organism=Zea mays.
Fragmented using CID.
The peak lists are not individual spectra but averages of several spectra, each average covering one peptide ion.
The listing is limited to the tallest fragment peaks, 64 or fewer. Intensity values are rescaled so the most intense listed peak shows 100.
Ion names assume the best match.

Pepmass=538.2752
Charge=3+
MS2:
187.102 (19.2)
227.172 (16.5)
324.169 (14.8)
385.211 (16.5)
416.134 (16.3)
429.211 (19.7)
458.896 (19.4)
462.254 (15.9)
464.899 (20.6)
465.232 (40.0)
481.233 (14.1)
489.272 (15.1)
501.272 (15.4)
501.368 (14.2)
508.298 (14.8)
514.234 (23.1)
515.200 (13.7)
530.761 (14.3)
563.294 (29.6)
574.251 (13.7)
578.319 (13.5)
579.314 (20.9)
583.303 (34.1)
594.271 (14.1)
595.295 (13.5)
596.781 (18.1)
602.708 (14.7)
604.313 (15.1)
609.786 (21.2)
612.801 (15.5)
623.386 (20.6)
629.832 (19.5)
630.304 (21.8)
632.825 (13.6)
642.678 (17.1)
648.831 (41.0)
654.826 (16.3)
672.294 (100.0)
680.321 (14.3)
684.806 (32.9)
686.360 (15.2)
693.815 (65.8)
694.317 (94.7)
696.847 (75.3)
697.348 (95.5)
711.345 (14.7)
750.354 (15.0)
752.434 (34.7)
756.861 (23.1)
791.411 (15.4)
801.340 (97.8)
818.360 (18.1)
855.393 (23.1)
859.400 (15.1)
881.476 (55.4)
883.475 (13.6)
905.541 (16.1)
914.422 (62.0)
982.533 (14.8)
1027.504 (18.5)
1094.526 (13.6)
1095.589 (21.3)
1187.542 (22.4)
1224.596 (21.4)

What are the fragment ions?
227.172 b2, 594.271 y10(2+), 672.294 y6, 684.806 y13-H2O(2+), 693.815 y13(2+), 694.317 y13(2+)+i, 750.354 y14(2+), 801.340 y7, 914.422 y8, 1027.504 y9, 1187.542 y10

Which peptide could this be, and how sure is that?
LLGAAC(cam)LLESGESHR [0.99]

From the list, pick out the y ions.
y6, y7, y8, y9, y10, y13 and y14.

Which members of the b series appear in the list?
b2.

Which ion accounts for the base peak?
Ion: y6. m/z: 672.294. Corresponds to the last 6 residues (SGESHR), charge 1+.